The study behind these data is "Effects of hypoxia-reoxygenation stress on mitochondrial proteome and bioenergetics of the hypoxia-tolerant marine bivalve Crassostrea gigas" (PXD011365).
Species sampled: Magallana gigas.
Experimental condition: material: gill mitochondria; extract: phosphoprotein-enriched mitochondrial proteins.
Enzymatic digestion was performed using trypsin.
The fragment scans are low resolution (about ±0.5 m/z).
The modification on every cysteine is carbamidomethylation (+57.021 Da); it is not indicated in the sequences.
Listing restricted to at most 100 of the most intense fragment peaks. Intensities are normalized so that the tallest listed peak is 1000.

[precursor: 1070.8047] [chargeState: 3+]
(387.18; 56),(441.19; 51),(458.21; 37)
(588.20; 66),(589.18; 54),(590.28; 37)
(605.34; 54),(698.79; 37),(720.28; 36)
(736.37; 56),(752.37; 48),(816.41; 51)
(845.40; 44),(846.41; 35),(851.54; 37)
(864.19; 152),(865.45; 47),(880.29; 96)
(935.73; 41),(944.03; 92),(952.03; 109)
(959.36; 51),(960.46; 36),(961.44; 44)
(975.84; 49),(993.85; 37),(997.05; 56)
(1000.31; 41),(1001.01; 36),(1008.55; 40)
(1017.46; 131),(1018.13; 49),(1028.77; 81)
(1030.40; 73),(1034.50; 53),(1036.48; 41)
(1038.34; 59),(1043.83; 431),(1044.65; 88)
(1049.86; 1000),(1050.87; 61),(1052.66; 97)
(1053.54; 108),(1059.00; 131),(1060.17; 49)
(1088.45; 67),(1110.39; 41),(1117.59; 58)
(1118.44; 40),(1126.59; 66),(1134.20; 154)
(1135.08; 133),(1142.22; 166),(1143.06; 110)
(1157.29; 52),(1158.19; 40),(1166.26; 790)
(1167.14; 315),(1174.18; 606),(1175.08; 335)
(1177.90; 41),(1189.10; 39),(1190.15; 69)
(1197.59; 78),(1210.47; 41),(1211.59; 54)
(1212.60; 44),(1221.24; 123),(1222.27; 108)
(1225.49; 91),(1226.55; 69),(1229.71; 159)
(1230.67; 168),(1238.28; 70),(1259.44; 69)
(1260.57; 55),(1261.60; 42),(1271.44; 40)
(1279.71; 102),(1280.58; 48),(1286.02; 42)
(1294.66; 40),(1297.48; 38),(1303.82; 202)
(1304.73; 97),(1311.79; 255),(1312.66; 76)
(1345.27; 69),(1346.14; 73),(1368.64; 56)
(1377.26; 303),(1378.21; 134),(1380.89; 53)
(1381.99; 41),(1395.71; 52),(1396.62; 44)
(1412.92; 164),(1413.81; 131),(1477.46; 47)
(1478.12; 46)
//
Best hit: CPEAMFQPSFLGM(+15.99)ESSGIHETSYNSIM(+15.99)K
Confidence: 0.55
Competing matches: CPEAM(+15.99)FQPSFLGMESSGIHETSYNSIM(+15.99)K, 0.35
The doubt is over which residue is modified.
Observed mass: 3209.392 Da
What each peak is under the best match: 959.36 y8+, 1088.45 y9+, 1225.49 y10+, 1395.71 y12+, 952.03 y17++, 1008.55 y18++, 1174.18 y21++, 1238.28 y22++, 1311.79 y23++, 1377.26 y24++, 1412.92 y25++, 1017.46 y27+++, 387.18 b3+, 458.21 b4+, 736.37 b6+, 864.19 b7+, 961.44 b8+, 1126.59 b20++, 1030.40 b9-H2O+, 960.46 y8+ 13C, 1226.55 y10+ 13C, 1396.62 y12+ 13C